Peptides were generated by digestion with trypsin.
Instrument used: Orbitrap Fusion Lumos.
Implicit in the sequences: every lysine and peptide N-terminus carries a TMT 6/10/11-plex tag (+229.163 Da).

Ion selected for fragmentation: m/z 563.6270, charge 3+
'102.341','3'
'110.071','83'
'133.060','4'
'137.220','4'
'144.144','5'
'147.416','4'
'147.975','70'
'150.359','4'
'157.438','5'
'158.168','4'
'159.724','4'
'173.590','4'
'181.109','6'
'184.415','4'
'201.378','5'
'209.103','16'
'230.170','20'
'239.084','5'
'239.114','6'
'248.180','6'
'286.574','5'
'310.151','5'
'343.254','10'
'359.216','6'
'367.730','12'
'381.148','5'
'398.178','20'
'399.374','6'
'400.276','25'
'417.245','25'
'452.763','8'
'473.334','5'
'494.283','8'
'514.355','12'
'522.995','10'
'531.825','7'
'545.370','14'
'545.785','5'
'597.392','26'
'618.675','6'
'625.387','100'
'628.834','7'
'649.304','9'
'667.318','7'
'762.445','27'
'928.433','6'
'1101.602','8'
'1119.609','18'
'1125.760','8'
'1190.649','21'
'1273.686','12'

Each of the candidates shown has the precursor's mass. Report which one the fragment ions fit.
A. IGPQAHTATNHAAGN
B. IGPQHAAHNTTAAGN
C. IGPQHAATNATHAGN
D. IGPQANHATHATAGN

Candidate C. b and y ions with a match: 5 for A, 8 for B, 10 for C and 6 for D.

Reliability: very high
Peak assignments: [(133.060, "y1"), (398.178, "y4"), (343.254, "b1"), (400.276, "b2"), (625.387, "b4"), (762.445, "b5"), (417.245, "b6 2+"), (452.763, "b7 2+"), (1119.609, "b9"), (1190.649, "b10"), (381.148, "y4-NH3"), (494.283, "b8-H2O 2+"), (1101.602, "b9-H2O"), (1273.686, "b11-H2O"), (597.392, "a4"), (181.109, "int(HA-CO)"), (209.103, "int(HA)"), (239.114, "int(TH)"), (310.151, "int(ATH)"), (110.071, "immonium H"), (230.170, "tag ion")]